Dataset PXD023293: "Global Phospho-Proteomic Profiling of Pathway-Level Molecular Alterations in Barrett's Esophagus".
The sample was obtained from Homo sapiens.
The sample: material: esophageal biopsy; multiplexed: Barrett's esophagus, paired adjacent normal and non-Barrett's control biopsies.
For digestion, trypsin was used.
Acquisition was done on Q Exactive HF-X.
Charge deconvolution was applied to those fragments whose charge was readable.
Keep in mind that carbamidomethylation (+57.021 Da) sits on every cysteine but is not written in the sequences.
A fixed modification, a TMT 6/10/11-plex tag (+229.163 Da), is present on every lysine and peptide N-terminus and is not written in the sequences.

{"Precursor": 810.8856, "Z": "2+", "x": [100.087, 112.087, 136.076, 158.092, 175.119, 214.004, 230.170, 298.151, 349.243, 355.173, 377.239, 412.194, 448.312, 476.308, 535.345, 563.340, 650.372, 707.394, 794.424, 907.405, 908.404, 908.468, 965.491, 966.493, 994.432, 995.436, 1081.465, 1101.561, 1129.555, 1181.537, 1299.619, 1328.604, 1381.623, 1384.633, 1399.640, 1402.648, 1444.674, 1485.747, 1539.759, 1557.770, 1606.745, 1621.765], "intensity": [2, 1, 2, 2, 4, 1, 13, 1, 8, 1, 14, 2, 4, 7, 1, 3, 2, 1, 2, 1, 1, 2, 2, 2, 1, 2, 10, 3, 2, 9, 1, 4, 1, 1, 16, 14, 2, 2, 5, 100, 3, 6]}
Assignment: FVSSGSGGGYGGGM(+15.99)R, probability 99%
PTMs: oxidation on M14
Elemental formula: C65[13C]4H106N19[15N]O23S
Calculated mass: 1619.7565 Da
Mass error: +0.1 ppm
Matched intensity: 31%
Cleavages seen: 10 of 14
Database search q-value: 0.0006
Source protein: Keratin, type I cytoskeletal 15 (KRT15, P19012)
Protein positions: 51-65
Species: Homo sapiens
Peak assignments: 175.119: y1 | 377.239: b1 | 476.308: b2 | 563.340: b3 | 650.372: b4 | 707.394: b5 | 794.424: b6 | 908.468: b8 | 965.491: b9 | 1299.619: b13 | 158.092: y1-NH3 | 907.405: y11-CH4SO | 994.432: y12-CH4SO | 1081.465: y13-CH4SO | 349.243: a1 | 448.312: a2 | 535.345: a3 | 112.087: immonium R-NH3 | 136.076: immonium Y | 230.170: whole tag